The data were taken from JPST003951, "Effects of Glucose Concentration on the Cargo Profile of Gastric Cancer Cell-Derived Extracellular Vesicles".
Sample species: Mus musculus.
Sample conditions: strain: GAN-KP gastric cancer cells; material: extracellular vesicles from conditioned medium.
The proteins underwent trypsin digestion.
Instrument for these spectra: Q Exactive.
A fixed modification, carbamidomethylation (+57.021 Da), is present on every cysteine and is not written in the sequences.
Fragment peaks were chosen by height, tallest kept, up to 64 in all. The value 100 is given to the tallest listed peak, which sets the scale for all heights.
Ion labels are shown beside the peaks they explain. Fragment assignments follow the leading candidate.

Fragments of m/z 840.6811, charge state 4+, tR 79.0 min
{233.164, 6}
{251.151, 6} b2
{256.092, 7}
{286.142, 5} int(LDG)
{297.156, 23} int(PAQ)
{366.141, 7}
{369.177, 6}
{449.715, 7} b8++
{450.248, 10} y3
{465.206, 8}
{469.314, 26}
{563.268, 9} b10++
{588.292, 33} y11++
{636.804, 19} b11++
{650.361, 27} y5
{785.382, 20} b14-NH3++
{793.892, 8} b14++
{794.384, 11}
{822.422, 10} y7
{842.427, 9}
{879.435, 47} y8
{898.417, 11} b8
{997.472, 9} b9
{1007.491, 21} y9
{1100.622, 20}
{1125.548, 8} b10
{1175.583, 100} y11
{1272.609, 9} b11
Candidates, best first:
* HIKDASDMVQFINSILDGTVPAQGGDSIFQR (confidence 90%)
PTMs: none; Theoretical neutral mass: 3358.6616 Da; Explained intensity: 79%; Bond coverage: 12 of 30; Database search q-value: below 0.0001; Protein's organism: Mus musculus; Neutral mass: 3358.695 Da; Residues whose order the peaks leave open: H1-I2, K3-M8, I12-S14, I15-V20, P21-A22, G25-D26, S27-I28, F29-R31